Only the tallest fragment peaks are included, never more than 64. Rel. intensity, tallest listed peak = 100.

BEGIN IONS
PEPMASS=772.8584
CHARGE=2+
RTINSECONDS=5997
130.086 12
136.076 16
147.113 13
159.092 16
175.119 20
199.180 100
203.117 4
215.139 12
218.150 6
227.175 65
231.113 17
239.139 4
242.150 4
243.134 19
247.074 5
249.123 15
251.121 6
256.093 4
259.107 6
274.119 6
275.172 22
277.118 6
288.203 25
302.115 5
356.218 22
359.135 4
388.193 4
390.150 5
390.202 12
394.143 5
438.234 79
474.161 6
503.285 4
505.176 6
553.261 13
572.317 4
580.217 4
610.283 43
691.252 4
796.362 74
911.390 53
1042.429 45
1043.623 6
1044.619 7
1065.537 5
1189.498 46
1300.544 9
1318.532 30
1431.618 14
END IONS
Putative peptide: ILEFMDWGDYGAK
Reliability: 0.99
Close rivals: none
Modifications: none | Calculated monoisotopic mass: 1543.7017 Da | Backbone bonds with an ion: 12 of 12 | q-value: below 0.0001 | From protein: DUF1995 domain-containing protein (KK1_003173, A0A151SQA7)
Peak assignments: 147.113 (y(1)+ +K) | 218.150 (y(2)+ +A) | 275.172 (y(3)+ +G) | 438.234 (y(4)+ +Y) | 553.261 (y(5)+ +D) | 610.283 (y(6)+ +G) | 796.362 (y(7)+ +W) | 911.390 (y(8)+ +D) | 1042.429 (y(9)+ +M) | 1189.498 (y(10)+ +F) | 1318.532 (y(11)+ +E) | 1431.618 (y(12)+ +L) | 227.175 (b(2)+ +IL) | 356.218 (b(3)+ +E) | 503.285 (b(4)+ +F) | 130.086 (y(1)-NH3+) | 199.180 (a(2)+) | 215.139 (LE-CO internal) | 243.134 (LE internal) | 247.074 (MD internal) | 249.123 (EF-CO internal) | 259.107 (EF-H2O internal) | 274.119 (DW-CO internal) | 277.118 (EF internal) | 302.115 (DW internal) | 359.135 (DWG internal) | 390.202 (LEF internal) | 394.143 (FMD internal) | 474.161 (DWGD internal) | 136.076 (imm(Y)) | 159.092 (imm(W))

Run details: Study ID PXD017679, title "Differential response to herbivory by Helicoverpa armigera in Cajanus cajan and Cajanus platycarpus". The sample analysed here came from Cajanus cajan. The sample: material: leaf. Protein cleavage by trypsin. MS instrument: Q Exactive HF.